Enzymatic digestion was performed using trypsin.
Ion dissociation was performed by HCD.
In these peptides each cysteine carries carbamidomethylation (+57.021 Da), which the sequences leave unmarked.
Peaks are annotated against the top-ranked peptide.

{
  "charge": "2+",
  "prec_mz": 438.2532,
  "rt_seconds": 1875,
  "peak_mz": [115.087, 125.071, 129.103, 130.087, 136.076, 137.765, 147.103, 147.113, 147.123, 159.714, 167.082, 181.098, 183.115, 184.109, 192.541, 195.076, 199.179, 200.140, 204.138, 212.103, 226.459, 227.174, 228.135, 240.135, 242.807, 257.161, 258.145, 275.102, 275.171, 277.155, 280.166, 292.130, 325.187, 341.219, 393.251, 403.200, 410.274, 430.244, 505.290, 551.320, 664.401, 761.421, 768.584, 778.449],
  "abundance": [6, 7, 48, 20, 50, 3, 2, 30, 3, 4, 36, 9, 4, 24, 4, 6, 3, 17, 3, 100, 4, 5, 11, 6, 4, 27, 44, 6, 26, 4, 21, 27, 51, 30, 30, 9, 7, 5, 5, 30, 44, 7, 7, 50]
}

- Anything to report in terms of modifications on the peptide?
  No reportable modification.

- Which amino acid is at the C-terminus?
  Lysine, written K.

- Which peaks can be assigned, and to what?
  147.113 y1 +K, 275.171 y2 +Q, 551.320 y4 +LY, 664.401 y5 +L, 778.449 y6 +N, 212.103 b2 +PN, 325.187 b3 +L, 129.103 y1-H2O, 130.087 y1-NH3, 257.161 y2-H2O, 258.145 y2-NH3, 761.421 y6-NH3, 195.076 b2-NH3, 184.109 a2, 199.179 internal LL-CO, 200.140 internal NL-CO, 227.174 internal LL, 228.135 internal NL, 277.155 internal LY, 292.130 internal YQ, 341.219 internal NLL, 136.076 immonium Y

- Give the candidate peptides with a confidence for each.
  PNLLYQK [99%]

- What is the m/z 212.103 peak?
  The ion observed at m/z 212.103 is b2. It represents the first 2 residues (PN), charge 1+.

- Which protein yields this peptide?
  G patch domain-containing protein 4 (GPATCH4, Q5T3I0), residues 102 to 108.

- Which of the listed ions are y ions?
  y1, y2, y4, y5 and y6.